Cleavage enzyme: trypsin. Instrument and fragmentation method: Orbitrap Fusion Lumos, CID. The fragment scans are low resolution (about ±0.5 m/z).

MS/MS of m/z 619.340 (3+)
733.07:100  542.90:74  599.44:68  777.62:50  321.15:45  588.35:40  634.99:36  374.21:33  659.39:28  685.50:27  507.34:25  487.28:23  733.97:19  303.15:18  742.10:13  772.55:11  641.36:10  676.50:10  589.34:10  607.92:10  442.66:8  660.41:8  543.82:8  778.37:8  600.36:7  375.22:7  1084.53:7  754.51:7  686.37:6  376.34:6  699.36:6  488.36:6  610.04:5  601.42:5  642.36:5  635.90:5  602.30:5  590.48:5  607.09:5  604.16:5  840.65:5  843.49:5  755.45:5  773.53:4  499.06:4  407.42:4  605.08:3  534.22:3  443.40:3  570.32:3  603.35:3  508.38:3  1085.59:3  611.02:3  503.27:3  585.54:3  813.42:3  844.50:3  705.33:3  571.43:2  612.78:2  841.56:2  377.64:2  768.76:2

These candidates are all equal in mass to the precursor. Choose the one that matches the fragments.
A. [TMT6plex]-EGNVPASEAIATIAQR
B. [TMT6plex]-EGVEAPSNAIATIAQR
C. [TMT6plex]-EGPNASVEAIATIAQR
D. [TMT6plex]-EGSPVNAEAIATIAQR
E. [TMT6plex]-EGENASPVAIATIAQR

Selected: D, [TMT6plex]-EGSPVNAEAIATIAQR. Matched b and y fragment ions: 8 for A, 10 for B, 8 for C, 12 for D and 9 for E.

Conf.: 99%
Ions assigned:
303.15	y2+
374.21	y3+
375.22	y3+ iso1
487.28	y4+
488.36	y4+ iso1
503.27	b3+
507.34	b8++
542.90	b9++
588.35	y5+
589.34	y5+ iso1
599.44	b10++
634.99	b11++
641.36	y6-H2O+
659.39	y6+
660.41	y6+ iso1
676.50	b12-H2O++
685.50	b12++
699.36	b5+
733.07	b13-H2O++
742.10	b13++
754.51	y7-H2O+
772.55	y7+
773.53	y7+ iso1
777.62	b14++
813.42	b6+
843.49	y8+
844.50	y8+ iso1
1084.53	b9+
1085.59	b9+ iso1